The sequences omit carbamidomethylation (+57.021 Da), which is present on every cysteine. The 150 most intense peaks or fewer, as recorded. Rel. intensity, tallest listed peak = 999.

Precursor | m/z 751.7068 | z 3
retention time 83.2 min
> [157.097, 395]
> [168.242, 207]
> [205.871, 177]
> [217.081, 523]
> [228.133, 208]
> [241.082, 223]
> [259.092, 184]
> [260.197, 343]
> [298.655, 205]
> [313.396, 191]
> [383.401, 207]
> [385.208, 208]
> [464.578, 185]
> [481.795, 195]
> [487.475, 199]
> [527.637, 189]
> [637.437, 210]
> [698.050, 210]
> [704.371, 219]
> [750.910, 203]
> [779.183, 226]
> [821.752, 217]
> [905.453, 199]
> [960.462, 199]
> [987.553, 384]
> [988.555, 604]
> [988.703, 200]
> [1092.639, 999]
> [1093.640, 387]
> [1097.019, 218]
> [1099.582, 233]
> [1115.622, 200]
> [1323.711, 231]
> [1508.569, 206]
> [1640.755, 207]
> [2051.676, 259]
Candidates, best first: {"SEVQEEVECAPSPHLSLTLK": 0.90}
Elemental formula: C96H157N25O35S
Protein: E3 ubiquitin-protein ligase (HECTD1, A0A671UDV7)
Residues: 1816-1835
Neutral mass: 2252.099 Da
Order taken from the database: S1-E2, V3-Q4, E5-E8, C9-A10, P11-T18, L19-K20
Peaks accounted for: 260.20 -> y2 +LK, 1092.64 -> y10, 1323.71 -> y12 +CA, 905.45 -> y16^2, 217.08 -> b2 +SE, 1093.64 -> y10 iso1

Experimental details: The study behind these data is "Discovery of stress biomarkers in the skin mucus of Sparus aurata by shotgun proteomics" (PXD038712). Organism of origin: Sparus aurata. The sample: material: skin mucus; treatment: hypoxia. Cleaved with trypsin. Instrument used: Q Exactive.